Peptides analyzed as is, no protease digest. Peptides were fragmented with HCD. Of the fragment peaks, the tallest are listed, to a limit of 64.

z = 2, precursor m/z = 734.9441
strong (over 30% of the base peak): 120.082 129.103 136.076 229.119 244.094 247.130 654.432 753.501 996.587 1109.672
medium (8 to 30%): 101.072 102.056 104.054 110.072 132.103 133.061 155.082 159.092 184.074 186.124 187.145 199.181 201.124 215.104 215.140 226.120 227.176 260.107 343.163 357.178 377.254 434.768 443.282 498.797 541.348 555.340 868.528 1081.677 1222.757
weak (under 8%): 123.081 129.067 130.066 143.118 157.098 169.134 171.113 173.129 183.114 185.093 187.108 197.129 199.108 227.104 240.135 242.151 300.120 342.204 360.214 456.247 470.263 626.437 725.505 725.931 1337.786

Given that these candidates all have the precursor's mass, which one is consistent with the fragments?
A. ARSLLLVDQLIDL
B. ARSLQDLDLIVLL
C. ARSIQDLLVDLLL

Option A: ARSLLLVDQLIDL.

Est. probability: 99%
Marked peaks:
996.587	b(9)
1109.672	b(10)
753.501	b(7)
654.432	b(6)
247.130	y(2)
229.119	y(2)-H2O
868.528	b(8)
541.348	b(5)
357.178	internal DQL
101.072	imm(Q)
1081.677	a(10)
434.768	b(8)++
377.254	b(7)++
498.797	b(9)++
1222.757	b(11)
343.163	internal VDQ
555.340	b(10)++
132.103	y(1)
725.505	a(7)
342.204	y(3)-H2O
456.247	internal LVDQ
470.263	internal DQLI
360.214	y(3)
1337.786	b(12)
626.437	a(6)